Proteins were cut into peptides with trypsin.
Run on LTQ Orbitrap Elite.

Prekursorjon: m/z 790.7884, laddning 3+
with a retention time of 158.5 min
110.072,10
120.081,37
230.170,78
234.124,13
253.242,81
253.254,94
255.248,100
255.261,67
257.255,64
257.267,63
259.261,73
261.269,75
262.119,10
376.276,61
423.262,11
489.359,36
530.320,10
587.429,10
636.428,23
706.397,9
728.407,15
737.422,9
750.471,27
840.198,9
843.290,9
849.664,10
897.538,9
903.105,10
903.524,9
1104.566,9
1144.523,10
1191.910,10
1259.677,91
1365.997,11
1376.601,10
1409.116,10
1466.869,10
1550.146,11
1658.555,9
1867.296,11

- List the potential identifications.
  1. (tmt)-K(tmt)EEIEGDLTFNFIK(tmt) - 0.99

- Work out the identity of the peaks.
  imm. F (120.08); whole tag (230.17); y1 (376.28); b3^2 (423.26); y2 (489.36); b1 (587.43); y3 (636.43); b9-H2O^2 (728.41); y4 (750.47); y5 (897.54); b7 (1259.68)

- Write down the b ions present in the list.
  b1, b3 and b7.

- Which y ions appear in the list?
  y1, y2, y3, y4 and y5.

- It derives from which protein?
  Vitellinogen open beta-sheet domain-containing protein (MGAL_10B011716, A0A8B6HL13), residues 1520 to 1533 (shared; other genes: 1).

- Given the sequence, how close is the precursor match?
  Error -0.7 ppm vs. calculated m/z 790.7890.